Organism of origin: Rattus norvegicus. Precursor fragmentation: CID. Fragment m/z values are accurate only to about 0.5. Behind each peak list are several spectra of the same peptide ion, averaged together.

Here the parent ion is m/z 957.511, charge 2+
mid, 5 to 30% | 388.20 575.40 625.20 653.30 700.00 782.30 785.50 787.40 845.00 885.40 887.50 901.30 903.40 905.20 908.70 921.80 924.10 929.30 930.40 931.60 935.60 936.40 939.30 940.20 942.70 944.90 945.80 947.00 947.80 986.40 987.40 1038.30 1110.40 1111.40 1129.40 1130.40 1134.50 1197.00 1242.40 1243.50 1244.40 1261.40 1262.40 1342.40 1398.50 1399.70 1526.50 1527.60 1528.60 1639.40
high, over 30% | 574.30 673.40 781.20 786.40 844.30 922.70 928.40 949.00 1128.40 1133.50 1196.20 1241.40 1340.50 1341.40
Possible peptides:
1. LLC(cam)EHQFTVIVGELQK | 0.99
Monoisotopic mass: 1913.0081 Da
Explained intensity: 55%
Protein match: Nuclear pore complex protein Nup155 (Nup155, P37199)
Residues: 796-811
Peak labels: 388.20 -> y3, 574.30 -> y5, 575.40 -> y5 M+1, 625.20 -> a5, 653.30 -> b5, 673.40 -> y6, 700.00 -> y12++, 781.20 -> b6, 782.30 -> b6 M+1, 786.40 -> y7, 787.40 -> y7 M+1, 844.30 -> y14++, 885.40 -> y8, 928.40 -> b7, 929.30 -> b7 M+1, 986.40 -> y9, 987.40 -> y9 M+1, 1110.40 -> b9-H2O, 1128.40 -> b9, 1129.40 -> b9 M+1, 1133.50 -> y10, 1134.50 -> y10 M+1, 1241.40 -> b10, 1242.40 -> b10 M+1, 1261.40 -> y11, 1262.40 -> y11 M+1, 1340.50 -> b11, 1341.40 -> b11 M+1, 1398.50 -> y12, 1399.70 -> y12 M+1, 1526.50 -> b13